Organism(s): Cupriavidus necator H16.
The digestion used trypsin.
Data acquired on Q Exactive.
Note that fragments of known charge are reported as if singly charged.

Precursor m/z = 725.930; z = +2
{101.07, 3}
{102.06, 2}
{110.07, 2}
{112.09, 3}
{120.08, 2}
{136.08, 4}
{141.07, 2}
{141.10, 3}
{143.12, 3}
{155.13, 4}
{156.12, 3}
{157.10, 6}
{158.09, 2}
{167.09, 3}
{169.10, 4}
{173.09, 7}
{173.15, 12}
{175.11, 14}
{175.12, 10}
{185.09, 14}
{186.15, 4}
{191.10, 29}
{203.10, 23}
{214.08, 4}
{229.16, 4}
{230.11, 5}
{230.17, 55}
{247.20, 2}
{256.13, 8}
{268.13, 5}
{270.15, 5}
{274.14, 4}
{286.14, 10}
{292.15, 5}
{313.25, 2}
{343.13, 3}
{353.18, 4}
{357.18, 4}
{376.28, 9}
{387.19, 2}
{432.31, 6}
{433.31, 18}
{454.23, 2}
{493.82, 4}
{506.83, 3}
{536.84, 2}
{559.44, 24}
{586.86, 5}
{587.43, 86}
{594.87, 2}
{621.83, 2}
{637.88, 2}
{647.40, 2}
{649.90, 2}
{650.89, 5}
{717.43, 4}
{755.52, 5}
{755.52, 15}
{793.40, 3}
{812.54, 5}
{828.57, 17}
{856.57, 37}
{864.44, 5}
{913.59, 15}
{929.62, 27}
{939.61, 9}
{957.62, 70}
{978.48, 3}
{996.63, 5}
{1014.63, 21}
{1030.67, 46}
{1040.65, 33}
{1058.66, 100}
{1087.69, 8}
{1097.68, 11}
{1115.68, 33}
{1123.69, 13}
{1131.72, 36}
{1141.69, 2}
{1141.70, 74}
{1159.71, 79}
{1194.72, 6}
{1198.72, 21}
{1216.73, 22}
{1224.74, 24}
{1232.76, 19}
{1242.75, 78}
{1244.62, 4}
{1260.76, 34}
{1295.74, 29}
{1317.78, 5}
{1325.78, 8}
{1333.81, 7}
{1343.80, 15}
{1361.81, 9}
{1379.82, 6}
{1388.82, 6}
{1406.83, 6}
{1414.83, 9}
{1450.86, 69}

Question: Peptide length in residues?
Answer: 10 amino acid residues.

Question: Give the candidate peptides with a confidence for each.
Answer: (+229.16)-K(+229.16)PATTTTTTA 99%

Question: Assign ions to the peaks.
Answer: b6 = 1058.66, b1 = 587.43, b7 = 1159.71, b8-H2O = 1242.75, b7-H2O = 1141.70, b5 = 957.62, prec = 1450.86, tag ion = 230.17, a6 = 1030.67, b4 = 856.57, a7 = 1131.72, b8 = 1260.76, b6-H2O = 1040.65, y2 = 191.10, a5 = 929.62, a1 = 559.44, int. TT = 203.10, a8 = 1232.76, a4 = 828.57, b3 = 755.52, b9-H2O = 1343.80, int. TT-H2O = 185.09, int. TT-CO = 175.11, b9 = 1361.81, b5-H2O = 939.61, y2-H2O = 173.09, a9 = 1333.81, y9 = 864.44, y3 = 292.15, int. PAT = 270.15, y3-H2O = 274.14, int. PA = 169.10, int. PA-CO = 141.10

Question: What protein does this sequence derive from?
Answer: Translation initiation factor IF-2 (infB, Q0K9B9), residues 302 to 311.